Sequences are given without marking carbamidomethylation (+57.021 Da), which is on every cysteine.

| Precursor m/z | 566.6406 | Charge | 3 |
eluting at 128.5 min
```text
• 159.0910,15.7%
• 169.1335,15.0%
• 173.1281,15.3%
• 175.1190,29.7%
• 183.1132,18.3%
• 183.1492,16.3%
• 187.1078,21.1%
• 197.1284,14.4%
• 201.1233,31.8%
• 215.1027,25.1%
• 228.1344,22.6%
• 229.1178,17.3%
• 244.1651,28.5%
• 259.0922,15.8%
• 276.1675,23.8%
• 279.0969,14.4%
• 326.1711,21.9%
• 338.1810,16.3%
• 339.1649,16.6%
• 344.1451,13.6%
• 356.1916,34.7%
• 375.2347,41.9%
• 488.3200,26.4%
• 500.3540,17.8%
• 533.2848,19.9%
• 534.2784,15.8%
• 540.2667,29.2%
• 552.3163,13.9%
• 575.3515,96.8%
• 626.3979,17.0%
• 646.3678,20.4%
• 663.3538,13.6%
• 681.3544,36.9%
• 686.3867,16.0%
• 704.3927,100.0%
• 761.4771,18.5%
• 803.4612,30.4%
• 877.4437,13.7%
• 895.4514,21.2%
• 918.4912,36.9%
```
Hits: {"QVQPVEVDVESLVTR": "very strong"}
Modifications: none
Formula: C73H124N20O26
Calculated mass: 1696.8996 Da
Error: +0.2 ppm
Intensity explained: 80%
Cleavages seen: 12 of 14
From protein: Bacterio-opsin activator (aq_2056, O67839)
Residues: 4-18
Species: Aquifex aeolicus
Neutral mass: 1696.900 Da
Specificity: one end was not made by the enzyme
Stretches of unproven order: Q1-V2, P4-V5
Interpreted peaks: 704.3927 (y6); 575.3515 (y5); 375.2347 (y3); 681.3544 (b6); 918.4912 (y8); 356.1916 (b3); 201.1233 (int SL); 803.4612 (y7); 175.1190 (y1); 540.2667 (int PVEVD); 488.3200 (y4); 215.1027 (int VD); 276.1675 (y2); 228.1344 (b2); 326.1711 (int PVE); 895.4514 (b8); 187.1078 (int VD-CO); 183.1132 (int SL-H2O); 229.1178 (int VE); 339.1649 (b3-NH3); 338.1810 (b3-H2O); 686.3867 (y6-H2O); 173.1281 (int SL-CO); 169.1335 (int PV-CO); 197.1284 (int PV); 552.3163 (b5); 877.4437 (b8-H2O); 663.3538 (b6-H2O); 344.1451 (int EVD)

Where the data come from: organism=Aquifex aeolicus. The enzyme used for digestion was trypsin. Which instrument and fragmentation? Q Exactive and HCD.